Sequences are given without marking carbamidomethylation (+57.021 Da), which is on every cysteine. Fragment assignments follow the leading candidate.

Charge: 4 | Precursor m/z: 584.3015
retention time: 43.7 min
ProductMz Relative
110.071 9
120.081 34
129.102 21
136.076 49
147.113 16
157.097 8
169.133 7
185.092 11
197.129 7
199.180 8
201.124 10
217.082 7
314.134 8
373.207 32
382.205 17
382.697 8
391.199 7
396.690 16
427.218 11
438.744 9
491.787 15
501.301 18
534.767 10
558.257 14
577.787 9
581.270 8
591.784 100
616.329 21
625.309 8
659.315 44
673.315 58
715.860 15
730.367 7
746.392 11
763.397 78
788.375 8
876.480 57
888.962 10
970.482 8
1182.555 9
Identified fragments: y1 +K = 147.113 | y3 +PE = 373.207 | y4 +K = 501.301 | y5 +D = 616.329 | y6 +F = 763.397 | y6++ = 382.205 | y7 +I = 876.480 | y7++ = 438.744 | y14++ = 888.962 | b2 +PS = 185.092 | b3 +E = 314.134 | b4 +I = 427.218 | b5 +M = 558.257 | b7++ +PH = 396.690 | b9++ +IY = 534.767 | b10 +N = 1182.555 | b10++ = 591.784 | b11++ +Y = 673.315 | y1-H2O = 129.102 | a2 = 157.097 | internal-SE = 217.082 | internal-IYN = 391.199 | internal-PHIYN = 625.309 | internal-PHIYNY = 788.375 | imm H = 110.071 | imm F = 120.081 | imm Y = 136.076
Matches:
1. PSEIMPHIYNYLIFDKPEK - 99%
Bonds covered: 14 of 18; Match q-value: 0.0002; Measured neutral mass: 2333.177 Da; Order not shown by the fragments: P1-S2, P6-H7, I8-Y9, P17-E18

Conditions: Synthetic tryptic peptides representing human proteins were made in pools of about 1,000 peptides and measured by LC-MS/MS. Runs differ by peptide pool and by fragmentation method (HCD, CID, ETD, EThCD), to build a spectral library for deep-learning spectrum prediction. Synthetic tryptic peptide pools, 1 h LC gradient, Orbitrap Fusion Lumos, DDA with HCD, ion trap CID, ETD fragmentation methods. Experimental condition: run type: standard; material: synthetic tryptic peptide pool. Fragmentation by HCD. Origin: chemical peptide synthesis.